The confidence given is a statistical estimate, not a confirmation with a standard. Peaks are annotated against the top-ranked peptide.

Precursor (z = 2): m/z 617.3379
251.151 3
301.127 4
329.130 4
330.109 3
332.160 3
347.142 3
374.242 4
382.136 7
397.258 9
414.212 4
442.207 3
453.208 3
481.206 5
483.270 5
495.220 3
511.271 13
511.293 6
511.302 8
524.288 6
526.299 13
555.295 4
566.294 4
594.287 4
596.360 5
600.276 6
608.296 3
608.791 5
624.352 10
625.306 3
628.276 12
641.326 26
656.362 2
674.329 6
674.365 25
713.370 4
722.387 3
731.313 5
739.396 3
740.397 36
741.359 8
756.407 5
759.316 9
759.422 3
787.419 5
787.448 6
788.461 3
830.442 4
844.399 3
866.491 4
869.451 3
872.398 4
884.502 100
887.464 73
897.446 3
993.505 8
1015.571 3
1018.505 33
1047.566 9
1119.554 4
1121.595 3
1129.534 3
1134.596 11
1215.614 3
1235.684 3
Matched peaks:
332.160	b3-H2O
374.242	y3
511.271	internal PIYH
511.302	y4
524.288	y8++
624.352	internal PIYHI
674.365	y5
787.448	y6
884.502	y7
1047.566	y8
1134.596	y9
Possible peptides: {"VSYPIYHINK": "99%"}
Monoisotopic mass: 1232.6554 Da
Error: +4.8 ppm
From protein: Phosphoenolpyruvate carboxykinase (ATP) (pckA, A0A3M7TBK3)
Location: 328-337
Taxon: Chryseobacterium nematophagum
Residues whose order the peaks leave open: I8-K10

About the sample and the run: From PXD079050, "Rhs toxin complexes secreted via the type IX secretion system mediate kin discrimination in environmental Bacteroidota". Sample from Chryseobacterium nematophagum. Sample details: material: culture supernatant (secreted proteins); time: overnight culture; extract: TCA precipitation. Peptides were produced with trypsin as the protease. These spectra were measured on timsTOF HT.